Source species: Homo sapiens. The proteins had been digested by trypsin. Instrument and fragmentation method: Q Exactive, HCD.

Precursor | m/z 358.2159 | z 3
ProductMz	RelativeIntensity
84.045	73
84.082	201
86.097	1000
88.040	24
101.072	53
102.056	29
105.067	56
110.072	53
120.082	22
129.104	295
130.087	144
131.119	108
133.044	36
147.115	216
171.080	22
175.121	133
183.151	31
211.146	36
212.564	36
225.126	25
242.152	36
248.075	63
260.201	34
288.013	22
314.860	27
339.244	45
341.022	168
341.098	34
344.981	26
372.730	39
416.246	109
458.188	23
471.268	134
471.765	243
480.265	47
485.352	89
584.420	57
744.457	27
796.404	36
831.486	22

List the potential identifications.
LQSC(cam)VKPLK
Certainty: near certain
Could also be: none

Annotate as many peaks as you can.
84.045 = Q-NH3 immonium; 84.082 = K-NH3 immonium; 86.097 = L/I immonium; 101.072 = Q immonium; 129.104 = y1-H2O; 130.087 = y1-NH3; 133.044 = C(cam) immonium; 147.115 = y1; 183.151 = PL-CO internal; 211.146 = PL internal; 225.126 = b2-NH3; 242.152 = b2; 248.075 = SC(cam) internal; 260.201 = y2; 339.244 = y3-H2O; 372.730 = y6++; 416.246 = y7++; 471.268 = y8-H2O++; 471.765 = y8-NH3++; 485.352 = y4; 584.420 = y5; 744.457 = y6; 796.404 = b7-NH3; 831.486 = y7

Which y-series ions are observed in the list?
y1, y2, y4, y5, y6 and y7.

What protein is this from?
Glutaminase kidney isoform, mitochondrial (GLS, O94925), residues 284 to 292.

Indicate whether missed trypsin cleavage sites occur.
Count: 0.

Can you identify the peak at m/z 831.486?
The ion y7 accounts for m/z 831.486: the last 7 residues (SCVKPLK), charge 1+.